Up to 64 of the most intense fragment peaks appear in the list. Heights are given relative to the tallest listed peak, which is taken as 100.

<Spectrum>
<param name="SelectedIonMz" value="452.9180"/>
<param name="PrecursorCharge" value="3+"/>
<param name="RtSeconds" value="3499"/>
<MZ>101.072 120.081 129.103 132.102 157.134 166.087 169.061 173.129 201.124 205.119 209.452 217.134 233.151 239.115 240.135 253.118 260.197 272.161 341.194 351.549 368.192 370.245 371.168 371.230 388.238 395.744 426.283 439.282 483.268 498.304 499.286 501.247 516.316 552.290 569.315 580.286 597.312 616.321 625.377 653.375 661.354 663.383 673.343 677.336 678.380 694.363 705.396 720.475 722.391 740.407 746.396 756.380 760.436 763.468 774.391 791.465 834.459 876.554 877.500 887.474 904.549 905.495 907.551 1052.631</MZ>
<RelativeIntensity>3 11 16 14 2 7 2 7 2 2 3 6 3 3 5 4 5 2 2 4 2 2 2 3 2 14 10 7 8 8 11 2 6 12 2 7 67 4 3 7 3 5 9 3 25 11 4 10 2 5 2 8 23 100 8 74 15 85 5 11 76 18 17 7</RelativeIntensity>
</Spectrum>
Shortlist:
  SPRAANPFQQKL - confident, 99%
Mods: none
Intensity explained: 24%
Organism: Homo sapiens
Observed mass: 1355.732 Da
Order taken from the database: S1-R3
Labelled peaks: y1 = 132.102, y2 = 260.197, y4 = 516.316, y5 = 663.383, y6 = 760.436, b3 = 341.194, b5 = 483.268, b6 = 597.312, b7 = 694.363, y3-18 = 370.245, y3-17 = 371.230, y4-18 = 498.304, y4-17 = 499.286, b6-17 = 580.286, b7-17 = 677.336, a6 = 569.315, int. PFQQ = 501.247, Q immonium = 101.072, F immonium = 120.081

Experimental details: Sample species: Homo sapiens. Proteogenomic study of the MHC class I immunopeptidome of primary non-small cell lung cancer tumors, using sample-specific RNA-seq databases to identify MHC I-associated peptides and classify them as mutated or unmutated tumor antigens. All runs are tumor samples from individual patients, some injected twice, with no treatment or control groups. The sample: material: lung tumor tissue; clinical group: non-small cell lung carcinoma; extract: MHC class I immunoprecipitation (W6/32), eluted peptides. The experiment did not involve protease digestion of the sample. Recorded on orbitrap.